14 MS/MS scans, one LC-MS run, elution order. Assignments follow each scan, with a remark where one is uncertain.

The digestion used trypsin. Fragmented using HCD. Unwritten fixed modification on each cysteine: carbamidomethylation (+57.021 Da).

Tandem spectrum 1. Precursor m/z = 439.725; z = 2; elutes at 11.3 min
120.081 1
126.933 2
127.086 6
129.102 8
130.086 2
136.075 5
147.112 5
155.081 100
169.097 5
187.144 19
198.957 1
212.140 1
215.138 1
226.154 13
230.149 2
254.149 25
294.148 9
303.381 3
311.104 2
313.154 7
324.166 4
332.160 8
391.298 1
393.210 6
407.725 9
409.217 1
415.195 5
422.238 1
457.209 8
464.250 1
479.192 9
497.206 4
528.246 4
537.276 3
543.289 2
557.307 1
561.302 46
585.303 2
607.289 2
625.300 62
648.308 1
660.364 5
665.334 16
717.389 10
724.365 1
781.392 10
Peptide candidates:
- PGVPAYM[+15.9949]K (99%)
Calculated monoisotopic mass: 877.4368 Da
Peak assignments: 155.081 b2, 625.300 y5, 561.302 y5-CH4SO, 254.149 b3, 226.154 a3, 781.392 y7, 717.389 y7-CH4SO, 407.725 precursor-CH4SO^2, 294.148 y2, 479.192 int(PAYM[+15.9949]), 457.209 y3, 129.102 y1-H2O, 332.160 int(PAY), 313.154 y5^2, 393.210 y3-CH4SO, 127.086 a2, 136.075 imm. Y, 169.097 int(PA), 147.112 y1, 528.246 y4, 130.086 y1-NH3, 311.104 int(YM[+15.9949]), 230.149 y2-CH4SO, 585.303 b6, 422.238 b5, 724.365 y6, 464.250 y4-CH4SO, 557.307 a6

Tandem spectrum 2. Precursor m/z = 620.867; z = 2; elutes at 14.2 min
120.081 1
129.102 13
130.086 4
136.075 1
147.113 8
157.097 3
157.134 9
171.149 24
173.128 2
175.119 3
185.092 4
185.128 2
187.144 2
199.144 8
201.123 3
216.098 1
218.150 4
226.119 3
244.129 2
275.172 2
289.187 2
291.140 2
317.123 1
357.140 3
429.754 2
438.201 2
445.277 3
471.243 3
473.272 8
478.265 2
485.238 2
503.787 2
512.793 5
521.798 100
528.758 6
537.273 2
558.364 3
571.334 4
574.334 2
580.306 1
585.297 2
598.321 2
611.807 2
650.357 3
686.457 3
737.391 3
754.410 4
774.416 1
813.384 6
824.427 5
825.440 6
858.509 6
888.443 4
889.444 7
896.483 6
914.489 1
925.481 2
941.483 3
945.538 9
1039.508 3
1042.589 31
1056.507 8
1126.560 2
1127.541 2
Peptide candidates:
- VVPSGDKIGVAAK (99%)
Calculated monoisotopic mass: 1239.7187 Da
Peak assignments: 521.798 y11^2, 1042.589 y11, 171.149 a2, 129.102 y1-H2O, 945.538 y10, 473.272 y10^2, 199.144 b2, 147.113 y1, 858.509 y9, 512.793 y11-H2O^2, 571.334 y12^2, 130.086 y1-NH3, 185.092 int(PS), 218.150 y2, 686.457 y7, 445.277 y5, 357.140 int(PSGD), 558.364 y6, 201.123 y2-NH3, 157.097 int(GV), 289.187 y3, 485.238 int(PSGDK), 429.754 y9^2, 503.787 b11-NH3^2, 244.129 int(DK), 598.321 int(PSGDKI)

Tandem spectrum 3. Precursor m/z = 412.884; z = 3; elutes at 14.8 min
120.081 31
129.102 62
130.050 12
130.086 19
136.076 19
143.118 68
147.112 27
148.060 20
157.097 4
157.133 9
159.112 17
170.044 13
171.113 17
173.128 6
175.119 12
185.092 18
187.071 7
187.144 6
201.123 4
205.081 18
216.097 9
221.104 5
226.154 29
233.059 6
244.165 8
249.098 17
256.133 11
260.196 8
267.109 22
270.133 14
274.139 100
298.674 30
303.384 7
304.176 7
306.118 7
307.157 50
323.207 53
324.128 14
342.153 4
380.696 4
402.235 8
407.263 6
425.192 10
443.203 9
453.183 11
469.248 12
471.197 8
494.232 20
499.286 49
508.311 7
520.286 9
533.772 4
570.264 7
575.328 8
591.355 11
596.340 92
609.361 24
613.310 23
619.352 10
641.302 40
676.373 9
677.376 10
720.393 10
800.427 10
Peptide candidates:
- AVEHGFPPKPSA (99%)
Calculated monoisotopic mass: 1235.6299 Da
Peak assignments: 274.139 y3, 596.340 y6, 143.118 a2, 323.207 int(PPK), 499.286 y5, 641.302 b6, 120.081 imm. F, 298.674 y6^2, 226.154 int(PK), 613.310 a6, 267.109 int(EH), 494.232 b5, 185.092 int(PS), 249.098 int(EH-H2O), 171.113 b2, 324.128 int(EHG), 469.248 y9^2, 256.133 y3-H2O, 800.427 y8, 402.235 y4, 471.197 int(EHGF), 306.118 int(EHG-H2O), 533.772 y10^2, 342.153 int(HGF), 157.097 int(PS-CO)

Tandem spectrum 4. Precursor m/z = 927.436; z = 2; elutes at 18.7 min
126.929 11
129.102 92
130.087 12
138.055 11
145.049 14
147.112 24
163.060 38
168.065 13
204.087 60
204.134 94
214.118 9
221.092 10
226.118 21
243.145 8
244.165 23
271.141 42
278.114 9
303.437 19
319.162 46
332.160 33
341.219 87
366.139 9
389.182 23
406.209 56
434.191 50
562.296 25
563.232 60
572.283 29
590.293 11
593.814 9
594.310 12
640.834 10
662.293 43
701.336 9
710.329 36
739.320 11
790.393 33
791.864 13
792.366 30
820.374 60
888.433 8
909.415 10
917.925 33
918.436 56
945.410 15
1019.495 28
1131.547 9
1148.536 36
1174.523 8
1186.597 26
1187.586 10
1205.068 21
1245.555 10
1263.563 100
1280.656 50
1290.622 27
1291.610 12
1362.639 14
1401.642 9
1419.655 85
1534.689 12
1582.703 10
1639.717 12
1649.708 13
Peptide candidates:
- GGVGYGVDETQKVEDDGK isolated at M+1 (99%)
Calculated monoisotopic mass: 1851.8487 Da
Peak assignments: 1263.563 y11, 204.134 y2, 129.102 y1-H2O, 1419.655 b14, 563.232 y5, 820.374 y15^2, 918.436 y8, 434.191 y4, 319.162 y3, 662.293 y6, 271.141 b4, 1148.536 y10, 710.329 b14^2, 917.925 precursor-H2O^2, 790.393 y7, 792.366 y14^2+i, 572.283 b7-H2O, 1019.495 y9, 1290.622 b13, 562.296 a7, 147.112 y1, 1362.639 y12, 1649.708 b16, 791.864 y14^2, 1639.717 y15, 130.087 y1-NH3, 1534.689 b15, 590.293 b7, 221.092 int(GY), 1245.555 y11-H2O, 1582.703 y14, 214.118 b3, 278.114 int(GYG), 1401.642 b14-H2O, 701.336 b14-H2O^2, 1174.523 b12-NH3, 243.145 a4

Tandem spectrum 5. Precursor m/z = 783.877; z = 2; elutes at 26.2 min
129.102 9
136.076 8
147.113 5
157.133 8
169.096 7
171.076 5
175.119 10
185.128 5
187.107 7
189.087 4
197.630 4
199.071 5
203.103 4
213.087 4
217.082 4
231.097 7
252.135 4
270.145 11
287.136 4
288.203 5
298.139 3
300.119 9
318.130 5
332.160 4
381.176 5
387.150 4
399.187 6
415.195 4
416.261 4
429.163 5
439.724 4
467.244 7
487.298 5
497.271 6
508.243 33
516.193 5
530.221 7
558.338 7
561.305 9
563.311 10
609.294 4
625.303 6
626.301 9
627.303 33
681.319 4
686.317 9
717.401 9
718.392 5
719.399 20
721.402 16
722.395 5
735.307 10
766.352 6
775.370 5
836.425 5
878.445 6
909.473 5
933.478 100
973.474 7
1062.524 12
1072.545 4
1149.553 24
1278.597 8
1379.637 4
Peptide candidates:
- VSTESEPDYAAQLR isolated at M+1 (99%)
Calculated monoisotopic mass: 1564.7369 Da
Peak assignments: 933.478 y8, 1149.553 y10, 721.402 y6, 1062.524 y9, 270.145 b3-H2O, 175.119 y1, 300.119 int(STE-H2O), 1278.597 y11, 136.076 imm. Y, 558.338 y5, 169.096 b2-H2O, 467.244 y8^2, 187.107 b2, 231.097 int(TE), 399.187 b4-H2O, 487.298 y4, 318.130 int(STE), 199.071 int(ES-H2O), 171.076 int(ST-H2O), 288.203 y2, 836.425 y7, 429.163 int(SEPD), 213.087 int(PD), 681.319 y12-H2O^2, 217.082 int(ES), 416.261 y3, 1379.637 y12, 189.087 int(ST), 203.103 int(TE-CO)

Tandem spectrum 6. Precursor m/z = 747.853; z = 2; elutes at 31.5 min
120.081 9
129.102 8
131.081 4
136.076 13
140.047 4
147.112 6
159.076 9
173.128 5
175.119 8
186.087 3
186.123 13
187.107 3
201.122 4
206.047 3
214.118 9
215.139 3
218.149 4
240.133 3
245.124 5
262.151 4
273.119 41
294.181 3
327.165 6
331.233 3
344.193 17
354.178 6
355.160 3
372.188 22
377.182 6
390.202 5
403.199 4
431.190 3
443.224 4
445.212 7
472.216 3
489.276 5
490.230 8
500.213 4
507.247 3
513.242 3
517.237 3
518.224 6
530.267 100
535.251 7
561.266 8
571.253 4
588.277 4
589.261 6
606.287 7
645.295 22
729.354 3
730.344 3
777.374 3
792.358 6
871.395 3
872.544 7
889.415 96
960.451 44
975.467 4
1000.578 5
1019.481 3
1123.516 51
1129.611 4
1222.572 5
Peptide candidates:
- SANVYAPFN[+0.9840]GPNSR (99%)
Calculated monoisotopic mass: 1493.6899 Da
Peak assignments: 530.267 y5, 889.415 y8, 1123.516 y10, 960.451 y9, 273.119 b3, 645.295 y6, 372.188 b4, 344.193 a4, 136.076 imm. Y, 186.123 int(NV-CO), 159.076 b2, 214.118 int(NV), 120.081 imm. F, 175.119 y1, 606.287 b6, 445.212 y8^2, 535.251 b5, 589.261 b6-NH3, 377.182 int(NVY), 518.224 b5-NH3, 354.178 b4-H2O, 792.358 y7, 245.124 a3, 1222.572 y11, 262.151 y2, 588.277 b6-H2O, 131.081 a2, 186.087 int(AN), 355.160 b4-NH3, 517.237 b5-H2O, 431.190 int(APFN[+0.9840]), 472.216 y9-NH3^2, 513.242 y5-NH3

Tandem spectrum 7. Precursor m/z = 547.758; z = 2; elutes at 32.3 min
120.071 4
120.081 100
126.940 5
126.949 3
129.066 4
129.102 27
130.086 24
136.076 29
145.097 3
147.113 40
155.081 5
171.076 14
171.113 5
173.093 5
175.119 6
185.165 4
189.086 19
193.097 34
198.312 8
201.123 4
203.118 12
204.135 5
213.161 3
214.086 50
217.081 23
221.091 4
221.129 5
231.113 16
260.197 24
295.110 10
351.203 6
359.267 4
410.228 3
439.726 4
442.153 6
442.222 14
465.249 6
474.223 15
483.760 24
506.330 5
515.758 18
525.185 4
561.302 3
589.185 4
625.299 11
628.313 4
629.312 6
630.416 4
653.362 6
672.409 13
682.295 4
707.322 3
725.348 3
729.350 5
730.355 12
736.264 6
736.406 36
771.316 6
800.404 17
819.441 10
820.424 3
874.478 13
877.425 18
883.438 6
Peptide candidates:
- FM[+15.9949]M[+31.9898]MFVLK (70%)
- FM[+15.9949]MM[+31.9898]FVLK (20%)
Localization is not certain.
Peak assignments, taking the likeliest candidate: 120.081 imm. F, 147.113 y1, 129.102 y1-H2O, 130.086 y1-NH3, 260.197 y2, 515.758 precursor-CH4SO^2, 800.404 y6, 231.113 b2-CH4SO, 474.223 y7^2, 442.222 y7-CH4SO^2, 295.110 b2, 771.316 b6-CH4SO, 883.438 y7-CH4SO, 506.330 y4, 589.185 b4, 359.267 y3, 525.185 b4-CH4SO

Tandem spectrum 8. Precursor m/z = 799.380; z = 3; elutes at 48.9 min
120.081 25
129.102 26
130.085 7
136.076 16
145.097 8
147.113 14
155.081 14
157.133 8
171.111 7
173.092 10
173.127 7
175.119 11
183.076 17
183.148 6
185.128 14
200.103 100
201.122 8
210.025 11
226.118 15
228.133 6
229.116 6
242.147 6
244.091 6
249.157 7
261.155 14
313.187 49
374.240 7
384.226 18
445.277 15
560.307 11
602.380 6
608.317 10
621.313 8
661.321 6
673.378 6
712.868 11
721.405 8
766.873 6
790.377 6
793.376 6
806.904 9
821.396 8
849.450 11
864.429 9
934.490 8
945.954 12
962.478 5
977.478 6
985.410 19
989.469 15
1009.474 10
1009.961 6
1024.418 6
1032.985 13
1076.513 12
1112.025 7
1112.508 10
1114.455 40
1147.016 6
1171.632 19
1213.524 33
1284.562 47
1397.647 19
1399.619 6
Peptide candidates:
- ATASSSYDSTPDHLIIDKACSR isolated at M+1 (90%)
Calculated monoisotopic mass: 2394.1122 Da
Peak assignments: 136.076 imm. Y, 989.469 y17^2, 226.118 b3-H2O, 155.081 b2-H2O, 1032.985 y18^2, 945.954 y16^2, 712.868 y12^2, 175.119 y1, 173.092 b2, 806.904 y14^2, 864.429 y15^2, 821.396 b16-H2O^2, 621.313 y5, 145.097 a2, 1112.025 y20^2

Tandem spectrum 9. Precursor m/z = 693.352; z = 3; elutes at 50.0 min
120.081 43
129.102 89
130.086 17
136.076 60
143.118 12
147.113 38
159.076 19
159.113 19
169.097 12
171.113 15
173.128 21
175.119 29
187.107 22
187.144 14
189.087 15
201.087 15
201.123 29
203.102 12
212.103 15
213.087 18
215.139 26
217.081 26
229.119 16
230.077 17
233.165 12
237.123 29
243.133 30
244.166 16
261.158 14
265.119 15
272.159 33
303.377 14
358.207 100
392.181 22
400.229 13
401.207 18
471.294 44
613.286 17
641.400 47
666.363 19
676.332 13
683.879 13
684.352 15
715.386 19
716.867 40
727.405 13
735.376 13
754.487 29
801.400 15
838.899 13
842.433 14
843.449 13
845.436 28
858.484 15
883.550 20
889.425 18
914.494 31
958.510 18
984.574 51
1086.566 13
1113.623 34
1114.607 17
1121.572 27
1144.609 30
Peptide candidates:
- VSLTEDPEYEAKPCVALR isolated at M+1 (75%)
Peak assignments: 136.076 imm. Y, 716.867 y12^2, 175.119 y1, 187.107 b2, 715.386 y6, 159.113 a2, 889.425 y15^2, 838.899 y14^2, 169.097 b2-H2O

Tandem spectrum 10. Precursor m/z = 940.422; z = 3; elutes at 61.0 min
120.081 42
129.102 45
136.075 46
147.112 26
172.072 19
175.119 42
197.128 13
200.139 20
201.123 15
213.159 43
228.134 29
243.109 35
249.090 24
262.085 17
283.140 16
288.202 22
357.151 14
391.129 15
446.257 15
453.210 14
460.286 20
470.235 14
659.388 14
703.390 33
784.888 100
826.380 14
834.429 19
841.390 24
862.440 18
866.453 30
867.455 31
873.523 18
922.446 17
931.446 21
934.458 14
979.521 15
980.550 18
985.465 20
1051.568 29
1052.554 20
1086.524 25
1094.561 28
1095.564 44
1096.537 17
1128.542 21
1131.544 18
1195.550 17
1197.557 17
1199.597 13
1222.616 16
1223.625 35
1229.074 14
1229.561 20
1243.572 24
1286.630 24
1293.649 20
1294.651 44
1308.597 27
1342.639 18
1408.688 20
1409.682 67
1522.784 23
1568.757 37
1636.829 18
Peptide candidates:
- STSDEALKTYFESYGEM[+15.9949]TDCVVIR isolated at M+2 (50%)
Peak assignments: 136.075 imm. Y, 175.119 y1, 120.081 imm. F, 1243.572 b11, 288.202 y2, 862.440 y7, 1131.544 y10-CH4SO, 1096.537 b10, 1195.550 y10

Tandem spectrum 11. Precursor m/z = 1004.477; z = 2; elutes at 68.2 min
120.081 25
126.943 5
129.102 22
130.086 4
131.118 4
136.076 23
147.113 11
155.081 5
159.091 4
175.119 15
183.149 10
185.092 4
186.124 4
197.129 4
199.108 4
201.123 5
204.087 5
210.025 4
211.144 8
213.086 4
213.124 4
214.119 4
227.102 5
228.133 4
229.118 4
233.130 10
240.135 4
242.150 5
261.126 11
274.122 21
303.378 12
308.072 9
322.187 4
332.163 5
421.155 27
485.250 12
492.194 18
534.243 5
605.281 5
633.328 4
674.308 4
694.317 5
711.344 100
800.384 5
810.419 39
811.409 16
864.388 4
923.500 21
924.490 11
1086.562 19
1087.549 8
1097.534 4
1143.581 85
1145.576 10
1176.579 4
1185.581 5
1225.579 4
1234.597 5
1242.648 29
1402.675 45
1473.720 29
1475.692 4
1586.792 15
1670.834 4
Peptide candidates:
- ICM[+15.9949]LACVGYIVPEYFR isolated at M+1 (99%)
Calculated monoisotopic mass: 2005.9464 Da
Peak assignments: 711.344 y5, 1143.581 y9, 1402.675 y11, 810.419 y6, 1473.720 y12, 1242.648 y10, 421.155 b3, 120.081 imm. F, 136.076 imm. Y, 923.500 y7, 274.122 b2, 1086.562 y8, 492.194 int(CM[+15.9949]LA), 1586.792 y13, 175.119 y1, 485.250 y3, 261.126 int(M[+15.9949]L), 233.130 int(M[+15.9949]L-CO), 308.072 int(CM[+15.9949]), 332.163 int(M[+15.9949]LA), 694.317 y5-NH3, 605.281 b5, 534.243 b4, 227.102 int(PE), 800.384 b7-CH4SO, 199.108 int(PE-CO), 322.187 y2, 864.388 b7, 197.129 int(VP)

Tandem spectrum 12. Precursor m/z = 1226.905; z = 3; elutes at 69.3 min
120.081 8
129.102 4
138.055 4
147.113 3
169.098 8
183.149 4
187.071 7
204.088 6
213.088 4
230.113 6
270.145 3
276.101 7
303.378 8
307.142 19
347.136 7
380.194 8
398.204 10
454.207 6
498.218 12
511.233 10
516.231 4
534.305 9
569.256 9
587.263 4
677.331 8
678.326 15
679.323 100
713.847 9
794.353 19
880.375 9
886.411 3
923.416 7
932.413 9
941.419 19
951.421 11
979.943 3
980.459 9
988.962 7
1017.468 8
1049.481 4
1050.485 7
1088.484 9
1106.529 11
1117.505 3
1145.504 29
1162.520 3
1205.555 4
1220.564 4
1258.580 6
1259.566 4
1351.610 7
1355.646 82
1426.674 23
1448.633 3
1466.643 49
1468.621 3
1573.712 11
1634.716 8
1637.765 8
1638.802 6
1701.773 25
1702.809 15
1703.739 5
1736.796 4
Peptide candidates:
- GEETVAGKGGGSSSFDPATQIGAM[+15.9949]APLGFFDPAGFCK isolated at M+1 (99%)
Calculated monoisotopic mass: 3676.6814 Da
Peak assignments: 679.323 y6, 1355.646 y12, 1466.643 b16, 1145.504 y10, 1701.773 y16, 1426.674 y13, 794.353 y7, 307.142 y2, 941.419 y8, 678.326 y12^2, 498.218 b5-H2O, 1573.712 y14, 1106.529 y21^2, 511.233 y4, 398.204 int(PATQ), 1088.484 y9, 932.413 b20^2, 980.459 b21-NH3^2, 713.847 y13^2, 569.256 b6-H2O, 677.331 int(PLGFFD), 1634.716 b18, 120.081 imm. F, 169.098 int(PA), 1637.765 y16-CH4SO, 1017.468 b22^2, 923.416 y8-H2O, 988.962 b21^2, 276.101 int(GAM[+15.9949]), 347.136 int(GAM[+15.9949]A), 187.071 b2, 1351.610 b15, 230.113 int(TQ), 454.207 y3, 1258.580 y11, 1220.564 precursor-H2O^3, 129.102 y1-H2O, 516.231 b5, 213.088 int(DP), 1049.481 y20-NH3^2, 587.263 b6, 1117.505 b13, 147.113 y1, 886.411 b10, 270.145 int(PAT), 979.943 b21-H2O^2, 1448.633 b16-H2O

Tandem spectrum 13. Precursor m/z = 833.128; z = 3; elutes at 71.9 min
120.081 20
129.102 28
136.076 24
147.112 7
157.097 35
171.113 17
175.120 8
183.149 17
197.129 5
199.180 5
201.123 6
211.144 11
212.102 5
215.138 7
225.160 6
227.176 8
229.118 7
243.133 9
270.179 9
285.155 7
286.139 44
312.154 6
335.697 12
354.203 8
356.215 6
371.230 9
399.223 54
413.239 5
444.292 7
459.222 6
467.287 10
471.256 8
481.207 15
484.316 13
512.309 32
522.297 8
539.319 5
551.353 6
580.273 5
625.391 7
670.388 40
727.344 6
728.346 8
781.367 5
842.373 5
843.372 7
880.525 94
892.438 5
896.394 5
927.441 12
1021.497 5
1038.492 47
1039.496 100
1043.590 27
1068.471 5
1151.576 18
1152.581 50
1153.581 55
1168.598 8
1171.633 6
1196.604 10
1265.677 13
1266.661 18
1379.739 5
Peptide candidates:
- IAVPLATGVDASDLQYPIPEGVLR isolated at M+3 (90%)
Calculated monoisotopic mass: 2493.3479 Da
Peak assignments: 880.525 y8, 399.223 int(EGVL), 286.139 int(VDA), 670.388 y6, 1043.590 y9, 136.076 imm. Y, 335.697 y6^2, 270.179 int(GVL), 522.297 y9^2, 175.120 y1, 444.292 y4, 1171.633 y10, 539.319 int(PLATGV)

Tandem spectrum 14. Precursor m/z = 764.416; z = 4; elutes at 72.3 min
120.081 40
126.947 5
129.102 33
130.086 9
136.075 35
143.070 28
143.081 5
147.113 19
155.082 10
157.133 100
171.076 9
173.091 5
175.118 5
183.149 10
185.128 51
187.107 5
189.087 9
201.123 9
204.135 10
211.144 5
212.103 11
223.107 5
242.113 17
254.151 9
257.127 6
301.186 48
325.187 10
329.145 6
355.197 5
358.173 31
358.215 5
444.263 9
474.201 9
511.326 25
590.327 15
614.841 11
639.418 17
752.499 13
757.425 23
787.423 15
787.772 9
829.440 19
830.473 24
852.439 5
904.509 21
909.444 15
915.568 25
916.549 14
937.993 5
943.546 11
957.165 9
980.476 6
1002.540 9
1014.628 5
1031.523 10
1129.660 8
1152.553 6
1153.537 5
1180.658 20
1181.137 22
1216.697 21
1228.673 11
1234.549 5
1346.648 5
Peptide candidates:
- ALSDASYPFIKDIDWLSDVYLKPLPGK isolated at M+3 (90%)
Calculated monoisotopic mass: 3050.6005 Da
Peak assignments: 157.133 a2, 185.128 b2, 301.186 y3, 120.081 imm. F, 136.075 imm. Y, 129.102 y1-H2O, 511.326 y5, 915.568 y8, 1216.697 y11, 147.113 y1, 639.418 y6, 909.444 b16-H2O^2, 752.499 y7, 155.082 int(PG), 183.149 int(PL-CO), 204.135 y2, 130.086 y1-NH3, 254.151 b3-H2O, 201.123 int(LS), 1129.660 y10, 1014.628 y9, 211.144 int(PL), 187.107 y2-NH3, 358.215 int(PFI)